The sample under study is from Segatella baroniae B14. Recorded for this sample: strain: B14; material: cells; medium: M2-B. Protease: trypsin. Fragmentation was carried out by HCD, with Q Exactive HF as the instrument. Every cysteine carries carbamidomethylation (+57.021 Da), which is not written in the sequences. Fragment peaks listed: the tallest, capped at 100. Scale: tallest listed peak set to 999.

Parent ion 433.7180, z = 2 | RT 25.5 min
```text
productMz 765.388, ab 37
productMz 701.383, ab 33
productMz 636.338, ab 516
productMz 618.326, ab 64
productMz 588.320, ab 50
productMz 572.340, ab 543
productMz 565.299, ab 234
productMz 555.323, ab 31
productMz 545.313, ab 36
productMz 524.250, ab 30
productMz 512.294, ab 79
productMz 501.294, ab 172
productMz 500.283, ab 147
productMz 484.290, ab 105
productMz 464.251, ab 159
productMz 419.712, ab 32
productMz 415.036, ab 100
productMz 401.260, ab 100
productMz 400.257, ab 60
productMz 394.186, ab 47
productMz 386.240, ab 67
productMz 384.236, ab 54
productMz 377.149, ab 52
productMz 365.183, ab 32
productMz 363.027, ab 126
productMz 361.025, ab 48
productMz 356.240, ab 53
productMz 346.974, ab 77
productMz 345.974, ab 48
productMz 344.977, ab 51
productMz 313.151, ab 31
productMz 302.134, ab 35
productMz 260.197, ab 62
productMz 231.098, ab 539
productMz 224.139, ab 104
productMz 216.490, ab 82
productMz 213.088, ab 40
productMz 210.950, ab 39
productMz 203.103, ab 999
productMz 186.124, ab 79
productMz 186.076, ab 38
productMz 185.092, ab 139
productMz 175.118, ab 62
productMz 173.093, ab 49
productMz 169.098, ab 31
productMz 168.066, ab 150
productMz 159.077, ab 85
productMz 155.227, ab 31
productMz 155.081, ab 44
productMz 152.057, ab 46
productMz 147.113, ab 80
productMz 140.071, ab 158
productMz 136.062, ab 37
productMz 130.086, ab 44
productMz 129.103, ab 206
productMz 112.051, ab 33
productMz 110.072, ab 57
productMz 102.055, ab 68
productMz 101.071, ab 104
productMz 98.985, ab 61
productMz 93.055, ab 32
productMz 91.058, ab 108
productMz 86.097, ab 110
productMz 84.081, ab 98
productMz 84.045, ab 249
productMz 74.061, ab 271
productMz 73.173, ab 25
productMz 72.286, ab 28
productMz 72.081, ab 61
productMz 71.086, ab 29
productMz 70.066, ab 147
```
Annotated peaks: 147.113 is y1, 260.197 is y2, 464.251 is y4, 565.299 is y5, 636.338 is y6, 765.388 is y7, 231.098 is b2, 302.134 is b3, 129.103 is y1-H2O, 130.086 is y1-NH3, 400.257 is y4-CH4SO, 572.340 is y6-CH4SO, 618.326 is y6-H2O, 701.383 is y7-CH4SO, 213.088 is b2-H2O, 74.061 is a1, 203.103 is a2, 155.081 is internal AT-H2O, 159.077 is internal TG, 173.093 is internal AT, 377.149 is internal ATGM[Oxidation], 84.045 is immonium E-H2O, 84.081 is immonium K-NH3, 86.097 is immonium L/I, 102.055 is immonium E
Peptide matches:
1) TEATGM[Oxidation]IK [0.99]
Mods: oxidation on M6 | Elemental formula: C35H63N9O14S | Calculated mass: 865.4215 Da | Bonds covered: 6 of 7 | Organism: Segatella baroniae | Order not shown by the fragments: G5-M6